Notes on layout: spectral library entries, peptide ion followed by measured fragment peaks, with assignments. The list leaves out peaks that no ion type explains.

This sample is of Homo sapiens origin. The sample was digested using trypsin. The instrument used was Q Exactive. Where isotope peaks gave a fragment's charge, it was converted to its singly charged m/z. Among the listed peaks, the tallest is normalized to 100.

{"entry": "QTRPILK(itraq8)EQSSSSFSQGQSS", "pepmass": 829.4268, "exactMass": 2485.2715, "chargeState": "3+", "msms": [[101.072, 29, "a1"], [106.051, 17, "y1"], [175.072, 17, "y2-18"], [193.083, 31, "y2"], [273.121, 25, "internal SQG"], [303.130, 19, "y3-18"], [786.955, 16, "b11(2+)"], [787.452, 25, "b11(2+) 13C"], [821.473, 57, "b12-18(2+)"], [873.996, 26, "b13(2+)"], [1141.743, 21, "b7"], [1270.785, 33, "b8"], [1398.836, 45, "b9"], [1467.856, 19, "b10-18"], [1485.876, 25, "b10"], [1728.960, 100, "b13-18"], [1866.050, 44, "a14"], [1877.030, 35, "b14-17"], [1894.048, 66, "b14"], [1963.063, 53, "b15-18"], [1981.086, 87, "b15"], [2081.152, 20, "a16"], [2092.122, 36, "b16-17"], [2109.147, 42, "b16"], [2148.152, 20, "b17-18"], [2166.159, 48, "b17"], [2294.218, 22, "b18"]]}
Chance of being right: 99%